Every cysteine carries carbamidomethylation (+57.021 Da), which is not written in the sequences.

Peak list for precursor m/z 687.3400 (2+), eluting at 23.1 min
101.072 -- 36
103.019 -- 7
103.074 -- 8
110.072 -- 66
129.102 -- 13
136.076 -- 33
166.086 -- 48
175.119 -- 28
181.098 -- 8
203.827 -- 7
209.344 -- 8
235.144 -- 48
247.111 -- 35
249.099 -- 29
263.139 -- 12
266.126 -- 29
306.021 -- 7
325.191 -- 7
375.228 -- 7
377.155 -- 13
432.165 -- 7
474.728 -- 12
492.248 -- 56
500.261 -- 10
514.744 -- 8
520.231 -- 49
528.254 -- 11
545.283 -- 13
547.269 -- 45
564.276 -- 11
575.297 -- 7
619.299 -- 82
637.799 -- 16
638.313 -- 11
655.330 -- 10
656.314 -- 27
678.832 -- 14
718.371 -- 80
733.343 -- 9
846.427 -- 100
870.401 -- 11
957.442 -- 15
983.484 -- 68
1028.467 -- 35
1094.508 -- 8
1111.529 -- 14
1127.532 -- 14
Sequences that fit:
#1 VYQHQVVANCR (99%)
Explained intensity: 67%; Protein: Serine hydroxymethyltransferase, cytosolic (SHMT1, P34896); Residues: 326-336; Measured neutral mass: 1372.665 Da
Matched peaks: y1 = 175.119, y4 = 520.231, y5 = 619.299, y6 = 718.371, y7 = 846.427, y8 = 983.484, y8++ = 492.248, y9 = 1111.529, y10++ = 637.799, b2 = 263.139, b4 = 528.254, b5 = 656.314, y3-NH3 = 432.165, y9-NH3 = 1094.508, b5-H2O = 638.313, a2 = 235.144, a4 = 500.261, parent-NH3++ = 678.832, internal QH = 266.126, imm(Q) = 101.072, imm(H) = 110.072, imm(Y) = 136.076

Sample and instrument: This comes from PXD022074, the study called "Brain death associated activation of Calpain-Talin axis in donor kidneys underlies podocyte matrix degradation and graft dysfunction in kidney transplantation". The sample analysed here came from Homo sapiens. Experimental condition: run type: fraction series; material: kidney cortex biopsy, pooled; fraction: gel slice 12. Proteins were subjected to digestion with trypsin. The data come from Q Exactive HF.